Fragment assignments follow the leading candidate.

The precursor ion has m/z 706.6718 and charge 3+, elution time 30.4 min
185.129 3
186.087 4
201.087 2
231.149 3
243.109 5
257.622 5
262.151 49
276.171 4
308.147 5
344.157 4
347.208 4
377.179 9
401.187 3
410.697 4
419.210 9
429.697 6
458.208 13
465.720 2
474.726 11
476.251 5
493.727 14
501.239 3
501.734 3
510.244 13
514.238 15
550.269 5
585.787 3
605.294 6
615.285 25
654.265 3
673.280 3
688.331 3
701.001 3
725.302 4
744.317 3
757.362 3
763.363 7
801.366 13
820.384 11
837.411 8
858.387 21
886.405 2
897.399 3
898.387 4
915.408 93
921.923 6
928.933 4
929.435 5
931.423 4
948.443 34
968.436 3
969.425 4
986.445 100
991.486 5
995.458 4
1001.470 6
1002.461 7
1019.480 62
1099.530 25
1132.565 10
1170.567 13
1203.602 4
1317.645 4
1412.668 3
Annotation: 262.151 = y2 +SR | 377.179 = y3 +D | 514.238 = y4 +H | 257.622 = y4^2+ | 615.285 = y5 +T | 308.147 = y5^2+ | 801.366 = y6 +W | 401.187 = y6^2+ | 858.387 = y7 +G | 429.697 = y7^2+ | 915.408 = y8 +G | 458.208 = y8^2+ | 986.445 = y9 +A | 493.727 = y9^2+ | 1099.530 = y10 +L | 550.269 = y10^2+ | 1170.567 = y11 +A | 585.787 = y11^2+ | 1412.668 = y14 +GGQ | 757.362 = y15^2+ +T | 886.405 = y17^2+ +EE | 921.923 = y18^2+ +A | 995.458 = y19^2+ +F | 276.171 = b2 +KF | 347.208 = b3 +A | 476.251 = b4 +E | 605.294 = b5 +E | 763.363 = b7 +TG | 820.384 = b8 +G | 410.697 = b8^2+ | 948.443 = b9 +Q | 474.726 = b9^2+ | 1019.480 = b10 +A | 510.244 = b10^2+ | 1132.565 = b11 +L | 1203.602 = b12 +A | 1317.645 = b14 +GG | 928.933 = b18^2+ | 897.399 = y8-H2O | 898.387 = y8-NH3 | 968.436 = y9-H2O | 969.425 = y9-NH3 | 688.331 = b6-H2O | 931.423 = b9-NH3 | 465.720 = b9-H2O^2+ | 1001.470 = b10-H2O | 1002.461 = b10-NH3 | 501.239 = b10-H2O^2+ | 501.734 = b10-NH3^2+ | 991.486 = a10 | 701.001 = prec-NH3^3+ | 185.129 = internal-AL | 186.087 = internal-GQ | 201.087 = internal-AE | 243.109 = internal-GGQ | 344.157 = internal-TGGQ | 929.435 = b18^2+ M+1
Possible peptides:
* KFAEETGGQALAGGWTHDSR	99%
Modified residues: none; Elemental formula: C91H136N28O31; Calculated monoisotopic mass: 2116.9926 Da; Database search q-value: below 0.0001; Neutral mass: 2116.994 Da; Order not shown by the fragments: S19-R20

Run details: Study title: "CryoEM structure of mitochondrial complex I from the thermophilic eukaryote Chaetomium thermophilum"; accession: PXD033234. Sample species: Thermochaetoides thermophila. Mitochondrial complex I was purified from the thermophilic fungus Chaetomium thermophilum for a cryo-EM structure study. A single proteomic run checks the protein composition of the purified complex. The sample: material: purified mitochondrial complex I. Protease for the digest: trypsin. The instrument in this experiment was Orbitrap Fusion Lumos; ions were fragmented by HCD.